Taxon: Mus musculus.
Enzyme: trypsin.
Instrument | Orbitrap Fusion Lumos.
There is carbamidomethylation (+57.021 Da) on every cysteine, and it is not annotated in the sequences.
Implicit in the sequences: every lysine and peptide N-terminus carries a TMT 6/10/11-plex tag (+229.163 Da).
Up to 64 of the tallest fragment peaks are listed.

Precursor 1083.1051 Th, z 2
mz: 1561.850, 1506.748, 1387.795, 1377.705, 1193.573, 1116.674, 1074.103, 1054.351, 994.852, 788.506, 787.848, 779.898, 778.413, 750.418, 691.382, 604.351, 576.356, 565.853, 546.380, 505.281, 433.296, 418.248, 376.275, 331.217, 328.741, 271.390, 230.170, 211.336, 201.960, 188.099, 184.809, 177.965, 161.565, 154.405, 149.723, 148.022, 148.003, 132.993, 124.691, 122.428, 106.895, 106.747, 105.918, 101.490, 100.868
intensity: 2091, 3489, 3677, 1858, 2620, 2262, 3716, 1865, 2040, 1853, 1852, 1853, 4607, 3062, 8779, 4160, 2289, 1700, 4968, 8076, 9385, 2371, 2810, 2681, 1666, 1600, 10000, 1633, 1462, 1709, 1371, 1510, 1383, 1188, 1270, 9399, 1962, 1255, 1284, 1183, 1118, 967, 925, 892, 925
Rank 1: TSSVSSPSSGSLAELLGK
How sure: 99%
Modifications: only the fixed ones | Elemental formula: C87[13C]8H163N21[15N]2O33 | Calculated mass: 2164.1993 Da | Mass error: -1.7 ppm | Matched intensity: 66% | Bond coverage: 13 of 17 | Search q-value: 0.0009 | Protein match: FAST kinase domain-containing protein 4 (Tbrg4, Q91YM4) | Protein positions: 40-57 | Species: Mus musculus
Assignments: whole tag = 230.170 | y2 = 433.296 | b5 = 691.382 | b3 = 505.281 | y3 = 546.380 | b6 = 778.413 | b4 = 604.351 | parent-H2O++ = 1074.103 | y12 = 1387.795 | b14 = 1506.748 | a6 = 750.418 | y1 = 376.275 | b1 = 331.217 | b11 = 1193.573 | b2 = 418.248 | a4 = 576.356 | y9 = 1116.674 | y14 = 1561.850 | b13 = 1377.705 | y5 = 788.506